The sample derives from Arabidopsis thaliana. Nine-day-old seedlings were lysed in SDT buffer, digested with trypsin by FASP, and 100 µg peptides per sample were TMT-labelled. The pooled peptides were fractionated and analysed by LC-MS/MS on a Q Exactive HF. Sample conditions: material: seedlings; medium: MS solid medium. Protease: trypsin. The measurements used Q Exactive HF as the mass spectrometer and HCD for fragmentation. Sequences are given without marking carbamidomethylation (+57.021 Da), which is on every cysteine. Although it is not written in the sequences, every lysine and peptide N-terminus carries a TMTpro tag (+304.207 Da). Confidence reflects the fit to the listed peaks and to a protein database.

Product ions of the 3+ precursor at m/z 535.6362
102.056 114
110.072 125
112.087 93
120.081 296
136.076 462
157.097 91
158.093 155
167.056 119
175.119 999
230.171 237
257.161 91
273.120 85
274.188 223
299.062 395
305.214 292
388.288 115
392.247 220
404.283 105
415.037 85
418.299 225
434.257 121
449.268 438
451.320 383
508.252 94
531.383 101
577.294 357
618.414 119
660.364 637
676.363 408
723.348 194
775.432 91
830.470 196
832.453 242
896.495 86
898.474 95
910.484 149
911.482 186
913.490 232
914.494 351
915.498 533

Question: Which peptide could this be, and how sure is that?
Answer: SGPNLGVVSSEVR
Conf.: 0.99
Close rivals: none close

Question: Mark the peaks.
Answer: y1 175.119, b4 660.364, b2 449.268, y6 676.363, y5 577.294, cleaved tag 305.214, y8 832.453, y2 274.188, b1 392.247, b6 830.470, y1-NH3 158.093, imm E 102.056, imm R-NH3 112.087, int GV 157.097, y7 775.432, y2-NH3 257.161

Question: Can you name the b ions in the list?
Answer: b1, b2, b4 and b6.

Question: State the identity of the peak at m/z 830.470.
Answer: Assignment for m/z 830.470: b6, i.e. the first 6 residues (SGPNLG), charge 1+.

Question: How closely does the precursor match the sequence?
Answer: That is an error of +0.8 ppm, since the calculated m/z is 535.6358.

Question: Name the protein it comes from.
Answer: Mediator of RNA polymerase II transcription subunit 18 (MED18, Q9SJZ6), residues 43 to 55.